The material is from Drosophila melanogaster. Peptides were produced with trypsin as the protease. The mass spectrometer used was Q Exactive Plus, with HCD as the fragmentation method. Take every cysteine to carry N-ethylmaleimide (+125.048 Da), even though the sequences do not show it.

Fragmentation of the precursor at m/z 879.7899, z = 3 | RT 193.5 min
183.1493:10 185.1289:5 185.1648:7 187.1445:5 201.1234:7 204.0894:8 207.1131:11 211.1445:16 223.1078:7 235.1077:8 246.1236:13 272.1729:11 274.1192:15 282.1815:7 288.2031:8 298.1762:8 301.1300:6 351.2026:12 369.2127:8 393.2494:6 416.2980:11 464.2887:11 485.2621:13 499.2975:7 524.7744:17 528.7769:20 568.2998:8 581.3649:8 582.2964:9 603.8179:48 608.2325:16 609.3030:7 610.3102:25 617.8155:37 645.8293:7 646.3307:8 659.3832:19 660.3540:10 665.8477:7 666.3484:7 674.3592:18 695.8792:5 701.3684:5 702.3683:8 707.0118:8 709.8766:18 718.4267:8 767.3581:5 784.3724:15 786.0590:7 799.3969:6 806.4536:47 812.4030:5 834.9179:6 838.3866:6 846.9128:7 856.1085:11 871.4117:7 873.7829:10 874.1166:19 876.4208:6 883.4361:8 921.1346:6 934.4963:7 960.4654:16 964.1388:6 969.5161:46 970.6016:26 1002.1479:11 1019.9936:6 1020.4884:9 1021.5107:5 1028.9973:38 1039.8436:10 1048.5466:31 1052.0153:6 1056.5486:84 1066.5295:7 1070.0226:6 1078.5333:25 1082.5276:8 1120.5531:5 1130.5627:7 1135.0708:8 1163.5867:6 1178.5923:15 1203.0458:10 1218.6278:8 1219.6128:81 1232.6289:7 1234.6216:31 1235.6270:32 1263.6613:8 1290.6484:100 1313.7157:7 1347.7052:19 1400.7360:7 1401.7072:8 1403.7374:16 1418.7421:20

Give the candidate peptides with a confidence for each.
{"APLSIVHSENWLAYSYFNEKLR": "confident, 99%"}

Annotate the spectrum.
1290.6484,y10
1056.5486,y8
1219.6128,y9
806.4536,y6
969.5161,y7
1028.9973,y16++
617.8155,b11++
1235.6270,b11 M+1
1048.5466,b10
1234.6216,b11
1078.5333,y17++
610.3102,y9++
1418.7421,b13
528.7769,y8++
1347.7052,b12
874.1166,p-NH3+++
659.3832,y5
709.8766,b13++
674.3592,b12++
524.7744,b10++
211.1445,internal PL
960.4654,y15++
1403.7374,y11
1178.5923,y19++
485.2621,y7++
351.2026,b4-H2O
856.1085,y21+++
464.2887,b5-H2O
416.2980,y3
207.1131,internal AY-CO
873.7829,p-H2O+++
183.1493,internal PL-CO
1020.4884,y16-NH3++
1135.0708,y18++
646.3307,y10++ M+1
298.1762,internal PLS
235.1077,internal AY
369.2127,b4
1401.7072,b13-NH3
288.2031,y2
702.3683,y11++
718.4267,b7
581.3649,b6
609.3030,b11-NH3++
786.0590,y19+++
282.1815,b3
645.8293,y10++
666.3484,b12-NH3++ M+1
934.4963,b9
201.1234,internal LS
1400.7360,b13-H2O
665.8477,b12-NH3++
834.9179,b15++
301.1300,internal NW
1070.0226,y17-NH3++
1019.9936,y16-H2O++
185.1289,internal LA
701.3684,b13-NH3++